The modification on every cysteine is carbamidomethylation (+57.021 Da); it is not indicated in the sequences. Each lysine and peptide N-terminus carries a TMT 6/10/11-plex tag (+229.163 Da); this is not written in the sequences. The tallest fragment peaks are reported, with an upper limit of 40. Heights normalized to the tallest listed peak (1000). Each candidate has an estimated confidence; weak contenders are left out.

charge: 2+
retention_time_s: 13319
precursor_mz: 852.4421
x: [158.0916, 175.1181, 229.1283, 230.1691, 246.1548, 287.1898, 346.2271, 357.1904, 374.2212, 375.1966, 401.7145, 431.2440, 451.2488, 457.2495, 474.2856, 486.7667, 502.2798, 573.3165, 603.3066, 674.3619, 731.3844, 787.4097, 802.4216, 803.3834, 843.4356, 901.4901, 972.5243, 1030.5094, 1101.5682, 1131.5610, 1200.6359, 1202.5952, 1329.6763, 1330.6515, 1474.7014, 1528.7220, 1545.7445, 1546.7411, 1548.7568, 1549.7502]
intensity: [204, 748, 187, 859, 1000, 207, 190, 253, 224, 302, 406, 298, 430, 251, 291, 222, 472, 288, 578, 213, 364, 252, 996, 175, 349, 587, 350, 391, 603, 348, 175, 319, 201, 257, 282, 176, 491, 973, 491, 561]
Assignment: GSGAATGAVAEVEEAR (0.99)
Elemental formula: C67[13C]4H119N20[15N]O27 | Calculated mass: 1702.8689 Da | Precursor mass error: +0.4 ppm | From protein: Uncharacterized protein (CHLRE_16g654800v5, A0A2K3CT47) | Measured neutral mass: 1702.870 Da | Order not fixed by the main ion series: none
Interpreted peaks: 175.1181 (y1), 246.1548 (y2), 375.1966 (y3), 603.3066 (y5), 803.3834 (y7), 1030.5094 (y10), 1131.5610 (y11), 1202.5952 (y12), 1330.6515 (y14), 287.1898 (b1), 374.2212 (b2), 431.2440 (b3), 502.2798 (b4), 573.3165 (b5), 674.3619 (b6), 731.3844 (b7), 802.4216 (b8), 901.4901 (b9), 972.5243 (b10), 1101.5682 (b11), 1200.6359 (b12), 1329.6763 (b13), 158.0916 (y1-NH3), 229.1283 (y2-NH3), 357.1904 (y3-H2O), 346.2271 (a2), 474.2856 (a4), 843.4356 (precursor-H2O++), 230.1691 (intact tag)

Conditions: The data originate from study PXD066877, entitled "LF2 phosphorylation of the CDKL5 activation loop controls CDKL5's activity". Sample from Chlamydomonas reinhardtii. Flagella proteins separated by SDS-PAGE, in-gel trypsin digestion, TMT 6-plex labelling, high-pH reversed-phase fractionation (8 fractions) or Fe-NTA phosphopeptide enrichment; nanoLC C18 on Q Exactive Plus or Orbitrap Fusion. Recorded for this sample: method: TMT 6-plex, Q Exactive Plus. The sample was digested using trypsin. Peptide fragmentation: HCD.